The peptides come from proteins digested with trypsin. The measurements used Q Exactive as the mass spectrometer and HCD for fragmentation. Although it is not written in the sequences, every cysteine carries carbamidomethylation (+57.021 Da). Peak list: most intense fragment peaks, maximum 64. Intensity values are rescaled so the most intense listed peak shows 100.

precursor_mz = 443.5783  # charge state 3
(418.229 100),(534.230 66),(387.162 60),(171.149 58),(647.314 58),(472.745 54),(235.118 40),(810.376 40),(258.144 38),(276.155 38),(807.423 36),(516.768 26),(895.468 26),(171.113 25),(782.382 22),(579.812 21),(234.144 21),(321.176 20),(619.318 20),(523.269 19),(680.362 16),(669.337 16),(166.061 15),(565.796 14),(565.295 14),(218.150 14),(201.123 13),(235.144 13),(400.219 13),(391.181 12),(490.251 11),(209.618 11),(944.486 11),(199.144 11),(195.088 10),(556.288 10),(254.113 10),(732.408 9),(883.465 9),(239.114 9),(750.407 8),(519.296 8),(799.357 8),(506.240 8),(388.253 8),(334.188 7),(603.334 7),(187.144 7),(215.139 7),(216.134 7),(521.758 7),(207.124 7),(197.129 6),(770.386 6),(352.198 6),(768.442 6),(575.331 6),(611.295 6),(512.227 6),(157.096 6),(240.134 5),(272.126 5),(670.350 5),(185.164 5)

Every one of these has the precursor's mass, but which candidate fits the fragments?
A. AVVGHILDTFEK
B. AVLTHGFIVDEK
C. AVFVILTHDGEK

AVLTHGFIVDEK, listed as B. Series b and y, matched ions: 3 for A, 11 for B and 3 for C.

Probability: 0.99
Fragment matches: 171.113 b(2) | 258.144 y(2)-H2O | 276.155 y(2) | 334.188 internal LTH-H2O | 352.198 internal LTH | 391.181 y(3) | 472.745 y(8)++ | 490.251 y(4) | 523.269 y(9)++ | 579.812 y(10)++ | 603.334 y(5) | 750.407 y(6) | 807.423 y(7) | 944.486 y(8)